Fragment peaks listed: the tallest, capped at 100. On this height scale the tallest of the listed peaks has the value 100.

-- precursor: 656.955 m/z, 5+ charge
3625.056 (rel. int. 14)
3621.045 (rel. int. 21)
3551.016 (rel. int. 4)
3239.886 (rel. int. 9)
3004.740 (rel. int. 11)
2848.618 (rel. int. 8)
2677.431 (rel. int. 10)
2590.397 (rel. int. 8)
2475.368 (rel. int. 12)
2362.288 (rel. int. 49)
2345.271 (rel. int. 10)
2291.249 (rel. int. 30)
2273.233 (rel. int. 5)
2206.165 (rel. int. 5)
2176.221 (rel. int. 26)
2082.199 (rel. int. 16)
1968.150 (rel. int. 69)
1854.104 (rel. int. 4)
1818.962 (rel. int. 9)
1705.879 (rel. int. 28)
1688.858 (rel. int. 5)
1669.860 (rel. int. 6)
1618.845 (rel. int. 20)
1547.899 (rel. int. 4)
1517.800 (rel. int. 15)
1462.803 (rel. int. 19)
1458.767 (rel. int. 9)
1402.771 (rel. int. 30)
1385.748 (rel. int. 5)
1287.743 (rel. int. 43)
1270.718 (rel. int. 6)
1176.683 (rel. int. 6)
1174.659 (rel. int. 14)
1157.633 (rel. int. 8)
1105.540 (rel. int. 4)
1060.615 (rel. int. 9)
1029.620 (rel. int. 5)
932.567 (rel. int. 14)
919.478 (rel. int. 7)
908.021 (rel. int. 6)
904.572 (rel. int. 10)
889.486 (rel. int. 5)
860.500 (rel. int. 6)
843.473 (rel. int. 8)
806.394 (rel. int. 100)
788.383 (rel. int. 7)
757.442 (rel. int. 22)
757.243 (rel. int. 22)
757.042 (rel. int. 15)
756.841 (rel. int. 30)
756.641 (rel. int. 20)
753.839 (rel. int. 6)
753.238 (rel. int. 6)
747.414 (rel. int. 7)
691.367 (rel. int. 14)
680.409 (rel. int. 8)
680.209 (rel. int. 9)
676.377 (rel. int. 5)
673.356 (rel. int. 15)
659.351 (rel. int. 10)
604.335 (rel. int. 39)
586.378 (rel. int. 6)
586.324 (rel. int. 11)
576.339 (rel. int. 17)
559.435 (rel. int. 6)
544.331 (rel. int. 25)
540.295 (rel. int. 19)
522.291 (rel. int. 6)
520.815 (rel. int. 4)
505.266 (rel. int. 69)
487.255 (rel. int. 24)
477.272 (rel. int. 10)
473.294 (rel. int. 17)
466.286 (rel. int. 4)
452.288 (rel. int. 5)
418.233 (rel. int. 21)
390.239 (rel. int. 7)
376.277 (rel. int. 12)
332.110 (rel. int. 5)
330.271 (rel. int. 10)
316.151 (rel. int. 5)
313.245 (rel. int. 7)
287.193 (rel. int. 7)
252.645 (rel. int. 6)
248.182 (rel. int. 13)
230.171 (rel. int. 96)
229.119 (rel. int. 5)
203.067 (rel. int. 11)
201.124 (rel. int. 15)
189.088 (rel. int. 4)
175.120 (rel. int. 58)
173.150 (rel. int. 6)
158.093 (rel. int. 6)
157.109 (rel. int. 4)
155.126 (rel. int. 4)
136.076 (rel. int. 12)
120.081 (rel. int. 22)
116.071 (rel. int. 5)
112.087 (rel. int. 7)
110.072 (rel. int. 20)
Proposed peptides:
1. [TMT6plex]-GMSVSDLADK[TMT6plex]LSTDDLNSLIAHAHRR: 0.99
Calculated monoisotopic mass: 3279.7400 Da | Explained intensity: 68% | Bonds covered: 21 of 25 | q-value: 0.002 | Species: Homo sapiens
Fragment matches:
- 110.072: H immonium
- 112.087: R-NH3 immonium
- 157.109: y1-H2O
- 158.093: y1-NH3
- 175.120: y1
- 189.088: int ST
- 201.124: int LS
- 203.067: int SD
- 229.119: int DL
- 230.171: whole tag
- 287.193: b1
- 316.151: int SDL
- 332.110: int TDD
- 390.239: a2
- 418.233: b2
- 473.294: int DK[TMT6plex]
- 477.272: a3
- 487.255: b3-H2O
- 505.266: b3
- 522.291: y4-NH3
- 544.331: int ADK[TMT6plex]
- 576.339: a4
- 586.324: b4-H2O
- 586.378: int DK[TMT6plex]L
- 604.335: b4
- 659.351: y5-NH3
- 673.356: b5-H2O
- 676.377: y5
- 691.367: b5
- 747.414: y6
- 788.383: b6-H2O
- 806.394: b6
- 843.473: y7-NH3
- 860.500: y7
- 919.478: b7
- 1060.615: y9
- 1105.540: b9
- 1157.633: y10-NH3
- 1174.659: y10
- 1270.718: y11-NH3
- 1287.743: y11
- 1385.748: y12-NH3
- 1402.771: y12
- 1462.803: b10
- 1517.800: y13
- 1618.845: y14
- 1688.858: y15-NH3
- 1705.879: y15
- 1818.962: y16
- 2176.221: y17
- 2273.233: y18-H2O
- 2291.249: y18
- 2345.271: y19-NH3
- 2362.288: y19
- 2475.368: y20
- 2590.397: y21
- 2677.431: y22

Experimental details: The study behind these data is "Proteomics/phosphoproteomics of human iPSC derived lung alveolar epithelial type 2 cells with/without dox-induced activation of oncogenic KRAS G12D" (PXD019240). Sample source (organism): Homo sapiens. Protein cleavage by trypsin. Measurements were performed with Q Exactive HF-X as the instrument. Multiply charged fragments may be listed at their singly charged m/z, since the data were charge-deconvoluted.